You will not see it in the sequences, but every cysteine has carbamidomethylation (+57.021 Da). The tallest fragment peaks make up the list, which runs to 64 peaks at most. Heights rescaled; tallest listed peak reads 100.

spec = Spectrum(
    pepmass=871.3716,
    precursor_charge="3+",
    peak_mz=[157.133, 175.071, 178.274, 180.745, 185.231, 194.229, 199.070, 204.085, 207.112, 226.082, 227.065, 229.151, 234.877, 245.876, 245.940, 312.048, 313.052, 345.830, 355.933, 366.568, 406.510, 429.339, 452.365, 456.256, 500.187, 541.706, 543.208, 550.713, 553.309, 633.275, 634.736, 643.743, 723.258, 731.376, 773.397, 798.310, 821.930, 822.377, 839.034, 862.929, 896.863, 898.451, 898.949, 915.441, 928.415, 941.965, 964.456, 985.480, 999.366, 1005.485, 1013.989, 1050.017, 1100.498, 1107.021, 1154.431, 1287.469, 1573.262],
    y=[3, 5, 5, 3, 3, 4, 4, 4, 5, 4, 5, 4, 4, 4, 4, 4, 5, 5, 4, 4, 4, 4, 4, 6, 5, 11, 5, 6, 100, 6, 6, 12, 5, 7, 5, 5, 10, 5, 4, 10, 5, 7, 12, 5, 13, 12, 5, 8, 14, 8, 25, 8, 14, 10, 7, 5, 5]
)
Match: unassigned

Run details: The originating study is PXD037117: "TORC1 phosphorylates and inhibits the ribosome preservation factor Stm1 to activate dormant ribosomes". Organisms in this study: Saccharomyces cerevisiae and Homo sapiens. Conditions of this sample: extract: phosphopeptides (Fe(III)-IMAC enrichment). The instrument in this experiment was Orbitrap Fusion Lumos.